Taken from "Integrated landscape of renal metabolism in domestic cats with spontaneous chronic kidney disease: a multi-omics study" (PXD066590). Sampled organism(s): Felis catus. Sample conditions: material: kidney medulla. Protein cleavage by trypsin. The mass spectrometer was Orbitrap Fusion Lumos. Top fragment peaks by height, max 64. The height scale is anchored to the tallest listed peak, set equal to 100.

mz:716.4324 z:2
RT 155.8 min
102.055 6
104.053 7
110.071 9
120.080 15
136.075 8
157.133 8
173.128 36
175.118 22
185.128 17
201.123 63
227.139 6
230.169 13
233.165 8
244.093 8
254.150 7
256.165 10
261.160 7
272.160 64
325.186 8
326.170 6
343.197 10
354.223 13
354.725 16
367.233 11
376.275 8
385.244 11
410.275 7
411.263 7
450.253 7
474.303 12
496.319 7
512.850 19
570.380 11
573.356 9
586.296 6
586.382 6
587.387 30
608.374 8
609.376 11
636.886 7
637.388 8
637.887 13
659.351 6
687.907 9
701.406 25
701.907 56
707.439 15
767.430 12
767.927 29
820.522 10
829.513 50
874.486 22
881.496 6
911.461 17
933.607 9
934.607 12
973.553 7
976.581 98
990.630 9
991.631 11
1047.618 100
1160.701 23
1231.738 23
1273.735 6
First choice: SLALAFLELTVVR (0.99)
Mods: none
Mass error: +0.4 ppm
Bonds covered: 8 of 12
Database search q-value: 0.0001
Observed mass: 1430.850 Da
Peak labels:
102.055 6 (imm E)
104.053 7 (unassigned)
110.071 9 (unassigned)
120.080 15 (imm F)
136.075 8 (unassigned)
157.133 8 (internal LA-CO)
173.128 36 (a2)
175.118 22 (y1)
185.128 17 (internal LA)
201.123 63 (b2)
227.139 6 (unassigned)
230.169 13 (unassigned)
233.165 8 (internal FL-CO)
244.093 8 (unassigned)
254.150 7 (b3-H2O)
256.165 10 (internal ALA)
261.160 7 (internal FL)
272.160 64 (b3)
325.186 8 (unassigned)
326.170 6 (unassigned)
343.197 10 (unassigned)
354.223 13 (unassigned)
354.725 16 (unassigned)
367.233 11 (b4-H2O)
376.275 8 (unassigned)
385.244 11 (b4)
410.275 7 (unassigned)
411.263 7 (unassigned)
450.253 7 (unassigned)
474.303 12 (y4)
496.319 7 (unassigned)
512.850 19 (unassigned)
570.380 11 (unassigned)
573.356 9 (unassigned)
586.296 6 (unassigned)
586.382 6 (unassigned)
587.387 30 (y5)
608.374 8 (unassigned)
609.376 11 (unassigned)
636.886 7 (unassigned)
637.388 8 (unassigned)
637.887 13 (unassigned)
659.351 6 (unassigned)
687.907 9 (unassigned)
701.406 25 (unassigned)
701.907 56 (unassigned)
707.439 15 (unassigned)
767.430 12 (unassigned)
767.927 29 (unassigned)
820.522 10 (unassigned)
829.513 50 (y7)
874.486 22 (unassigned)
881.496 6 (unassigned)
911.461 17 (unassigned)
933.607 9 (unassigned)
934.607 12 (unassigned)
973.553 7 (unassigned)
976.581 98 (y8)
990.630 9 (unassigned)
991.631 11 (unassigned)
1047.618 100 (y9)
1160.701 23 (y10)
1231.738 23 (y11)
1273.735 6 (unassigned)